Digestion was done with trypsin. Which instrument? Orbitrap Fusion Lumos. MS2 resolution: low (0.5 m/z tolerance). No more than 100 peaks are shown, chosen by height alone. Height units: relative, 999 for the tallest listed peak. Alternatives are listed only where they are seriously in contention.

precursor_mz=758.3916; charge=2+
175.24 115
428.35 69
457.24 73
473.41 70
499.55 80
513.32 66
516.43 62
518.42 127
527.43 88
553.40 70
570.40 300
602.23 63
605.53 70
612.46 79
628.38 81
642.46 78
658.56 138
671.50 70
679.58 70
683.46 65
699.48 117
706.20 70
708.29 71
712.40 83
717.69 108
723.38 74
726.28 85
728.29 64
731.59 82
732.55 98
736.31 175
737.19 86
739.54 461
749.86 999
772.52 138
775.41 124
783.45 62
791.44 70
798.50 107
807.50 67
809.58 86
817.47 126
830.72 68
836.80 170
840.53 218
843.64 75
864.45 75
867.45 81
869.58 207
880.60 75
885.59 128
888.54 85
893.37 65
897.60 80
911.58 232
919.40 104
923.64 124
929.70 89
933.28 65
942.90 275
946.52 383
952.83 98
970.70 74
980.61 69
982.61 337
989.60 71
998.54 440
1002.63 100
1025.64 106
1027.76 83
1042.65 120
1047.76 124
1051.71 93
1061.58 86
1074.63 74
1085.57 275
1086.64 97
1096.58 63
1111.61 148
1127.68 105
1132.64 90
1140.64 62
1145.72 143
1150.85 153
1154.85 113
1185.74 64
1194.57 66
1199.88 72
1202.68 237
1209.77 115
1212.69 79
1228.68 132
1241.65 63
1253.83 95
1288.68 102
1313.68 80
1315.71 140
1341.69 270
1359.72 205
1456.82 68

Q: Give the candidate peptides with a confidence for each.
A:
1) RAGVADEVAEITER [99%]

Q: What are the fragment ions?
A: y1 175.24; y4 518.42; b6-NH3 553.40; b6 570.40; b7 699.48; precursor-H2O^2 749.86; b8 798.50; y7 817.47; b9 869.58; y8 946.52; b10-H2O 980.61; b10 998.54; y9 1061.58; b11 1111.61; y10 1132.64; b12-H2O 1194.57; b12 1212.69; y12 1288.68; a13 1313.68; b13 1341.69; y13 1359.72

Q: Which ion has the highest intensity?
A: m/z 749.86 is assigned as precursor-H2O^2, that is, the whole peptide after loss of water.